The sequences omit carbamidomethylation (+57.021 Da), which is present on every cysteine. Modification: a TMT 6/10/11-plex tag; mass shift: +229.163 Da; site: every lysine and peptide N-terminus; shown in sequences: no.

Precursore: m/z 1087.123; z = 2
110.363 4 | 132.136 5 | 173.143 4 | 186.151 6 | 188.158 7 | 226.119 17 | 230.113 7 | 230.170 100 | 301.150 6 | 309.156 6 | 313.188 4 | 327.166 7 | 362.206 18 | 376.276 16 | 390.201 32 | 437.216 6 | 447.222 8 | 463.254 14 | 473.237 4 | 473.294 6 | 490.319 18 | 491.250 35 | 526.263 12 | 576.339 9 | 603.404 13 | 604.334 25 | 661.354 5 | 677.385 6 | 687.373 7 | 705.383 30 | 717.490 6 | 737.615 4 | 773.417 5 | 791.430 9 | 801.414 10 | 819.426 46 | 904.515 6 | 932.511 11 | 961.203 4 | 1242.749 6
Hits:
  CTLTNIPQTQALLNK [99%]
Chemical formula: C89[13C]8H167N23[15N]2O28S
Share of listed intensity explained: 87%
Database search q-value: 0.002
Measured neutral mass: 2172.231 Da
Residues the ladder does not order: P7-L12
Annotated peaks: 376.276 [y(1)], 490.319 [y(2)], 603.404 [y(3)], 390.201 [b(1)], 491.250 [b(2)], 604.334 [b(3)], 705.383 [b(4)], 819.426 [b(5)], 932.511 [b(6)], 473.294 [y(2)-17], 473.237 [b(2)-18], 687.373 [b(4)-18], 801.414 [b(5)-18], 362.206 [a(1)], 463.254 [a(2)], 576.339 [a(3)], 677.385 [a(4)], 791.430 [a(5)], 904.515 [a(6)], 226.119 [internal PQ], 230.113 [internal QT], 301.150 [internal TQA], 309.156 [internal PQT-18], 313.188 [internal QAL], 327.166 [internal PQT], 526.263 [internal PQTQA], 230.170 [cleaved tag]

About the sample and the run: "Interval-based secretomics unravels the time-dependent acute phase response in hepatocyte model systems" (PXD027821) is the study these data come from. Material from Homo sapiens was analysed. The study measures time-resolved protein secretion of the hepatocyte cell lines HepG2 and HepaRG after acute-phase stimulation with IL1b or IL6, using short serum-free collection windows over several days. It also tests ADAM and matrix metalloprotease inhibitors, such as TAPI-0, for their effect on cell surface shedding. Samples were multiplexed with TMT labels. Sample details: material: secretome (cell culture supernatant). The digesting enzyme was trypsin. Measured on Q Exactive.